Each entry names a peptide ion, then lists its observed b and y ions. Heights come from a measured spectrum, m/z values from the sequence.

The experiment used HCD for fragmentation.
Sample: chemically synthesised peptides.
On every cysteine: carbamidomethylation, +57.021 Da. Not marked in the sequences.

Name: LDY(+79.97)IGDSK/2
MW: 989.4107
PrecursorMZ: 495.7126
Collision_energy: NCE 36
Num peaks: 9
147.113 28 y1
229.118 29 b2
234.145 100 y2
349.172 15 y3
406.193 60 y4
472.148 66 b3
519.277 31 y5
762.307 29 y6
877.334 54 y7

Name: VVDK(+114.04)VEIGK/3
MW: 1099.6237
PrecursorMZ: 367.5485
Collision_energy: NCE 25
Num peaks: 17
147.113 26 y1
159.113 1 y3(2+)
199.144 50 b2
204.134 99 y2
278.658 5 b4(2+)
317.218 69 y3
328.192 3 b5(2+)
394.237 22 y6(2+)
446.261 76 y4
449.256 2 b7(2+)
451.751 64 y7(2+)
501.285 44 y8(2+)
545.329 100 y5
556.309 14 b4
655.377 4 b5
787.467 14 y6
902.494 20 y7

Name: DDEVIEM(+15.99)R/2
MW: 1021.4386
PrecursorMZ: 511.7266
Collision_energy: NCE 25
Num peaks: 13
175.119 4 y1
231.061 36 b2
282.644 4 y4(2+)
322.154 12 y2
332.178 1 y5(2+)
360.104 79 b3
396.700 2 y6(2+)
451.197 44 y3
459.172 28 b4
564.281 100 y4
572.256 3 b5
663.349 41 y5
792.392 16 y6

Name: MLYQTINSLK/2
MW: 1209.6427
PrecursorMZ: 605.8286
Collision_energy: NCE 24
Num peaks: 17
147.113 5 y1
245.132 54 b2
260.197 2 y2
347.229 4 y3
402.235 1 y7(2+)
408.195 13 b3
461.272 9 y4
483.766 38 y8(2+)
536.254 5 b4
540.308 7 y9(2+)
574.356 11 y5
637.301 4 b5
675.404 40 y6
750.385 2 b6
803.462 40 y7
966.525 100 y8
1079.609 13 y9

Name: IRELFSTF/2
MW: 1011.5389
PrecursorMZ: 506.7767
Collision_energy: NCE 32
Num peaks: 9
166.086 100 y1
267.134 33 y2
270.192 4 b2
354.166 2 y3
399.235 14 b3
512.319 37 b4
659.388 78 b5
746.420 45 b6
847.467 47 b7

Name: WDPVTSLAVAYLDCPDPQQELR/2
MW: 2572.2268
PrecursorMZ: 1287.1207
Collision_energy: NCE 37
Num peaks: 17
175.119 4 y1
288.203 5 y2
302.114 7 b2
399.166 2 b3
545.304 1 y4
599.282 2 b5
770.416 100 y6
799.398 2 b7
870.436 2 b8
982.495 6 y8
1142.526 20 y9
1257.553 8 y10
1370.637 7 y11
1533.700 6 y12
1604.737 11 y13
1703.806 4 y14
1774.843 2 y15

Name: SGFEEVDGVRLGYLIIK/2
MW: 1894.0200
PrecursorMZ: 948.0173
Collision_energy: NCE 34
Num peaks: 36
145.061 5 b2
147.113 100 y1
260.197 100 y2
292.129 40 b3
373.281 21 y3
421.172 27 b4
486.365 12 y4
538.754 5 b10(2+)
550.214 33 b5
566.366 21 y10(2+)
623.807 17 b12(2+)
649.283 9 b6
705.338 21 b13(2+)
706.450 8 y6
737.935 9 y13(2+)
761.880 9 b14(2+)
764.310 7 b7
802.456 4 y14(2+)
819.534 6 y7
821.331 5 b8
875.991 8 y15(2+)
904.501 6 y16(2+)
920.400 8 b9
975.635 13 y8
1074.703 5 y9
1076.501 21 b10
1131.725 66 y10
1189.585 8 b11
1246.752 40 y11
1345.820 26 y12
1409.670 50 b13
1474.863 25 y13
1522.754 74 b14
1603.905 12 y14
1635.838 54 b15
1748.922 17 b16

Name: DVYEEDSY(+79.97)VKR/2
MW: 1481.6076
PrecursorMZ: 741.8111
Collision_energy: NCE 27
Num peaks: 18
175.119 8 y1
215.103 18 b2
303.214 4 y2
378.166 15 b3
402.282 4 y3
488.710 5 y7(2+)
507.209 9 b4
553.232 12 y8(2+)
634.763 100 y9(2+)
636.251 3 b5
645.312 5 y4
684.298 9 y10(2+)
732.344 21 y5
751.278 2 b6
847.371 32 y6
976.414 37 y7
1105.456 28 y8
1268.520 20 y9

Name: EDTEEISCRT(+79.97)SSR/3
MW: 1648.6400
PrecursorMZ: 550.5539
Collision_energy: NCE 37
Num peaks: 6
175.119 100 y1
245.077 35 b2
349.183 50 y3
467.184 65 y7(2+)
523.726 29 y8(2+)
588.247 27 y9(2+)